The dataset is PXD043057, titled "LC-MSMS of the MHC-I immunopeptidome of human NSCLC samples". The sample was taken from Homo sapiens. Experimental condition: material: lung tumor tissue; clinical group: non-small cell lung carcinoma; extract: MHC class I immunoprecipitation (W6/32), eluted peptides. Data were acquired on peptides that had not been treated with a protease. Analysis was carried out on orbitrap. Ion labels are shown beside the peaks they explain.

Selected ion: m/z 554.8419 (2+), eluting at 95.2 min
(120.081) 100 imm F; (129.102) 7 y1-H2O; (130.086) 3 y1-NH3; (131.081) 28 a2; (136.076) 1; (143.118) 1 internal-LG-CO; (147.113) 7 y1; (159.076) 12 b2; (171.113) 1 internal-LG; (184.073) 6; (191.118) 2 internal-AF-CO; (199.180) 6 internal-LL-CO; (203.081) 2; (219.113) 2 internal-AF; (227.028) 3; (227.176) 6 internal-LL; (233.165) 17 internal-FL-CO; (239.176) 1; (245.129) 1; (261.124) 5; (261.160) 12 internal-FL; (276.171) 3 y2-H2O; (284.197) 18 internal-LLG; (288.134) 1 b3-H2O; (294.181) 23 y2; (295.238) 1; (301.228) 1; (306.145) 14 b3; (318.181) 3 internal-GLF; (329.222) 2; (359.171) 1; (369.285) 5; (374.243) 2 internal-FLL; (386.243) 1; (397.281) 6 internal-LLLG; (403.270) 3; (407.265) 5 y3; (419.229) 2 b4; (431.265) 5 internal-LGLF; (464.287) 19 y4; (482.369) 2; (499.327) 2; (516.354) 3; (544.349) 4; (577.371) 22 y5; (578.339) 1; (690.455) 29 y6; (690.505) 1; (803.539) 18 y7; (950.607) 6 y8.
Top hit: SAFLLLGLFK (prob. 99%)
Molecular formula: C56H89N11O12
Mass error: +0.0 ppm
Intensity explained: 89%
Backbone bonds with an ion: 8 of 9
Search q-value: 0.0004
Protein: Tapasin (TAPBP, O15533)
Protein's organism: Homo sapiens
Stretches of unproven order: S1-A2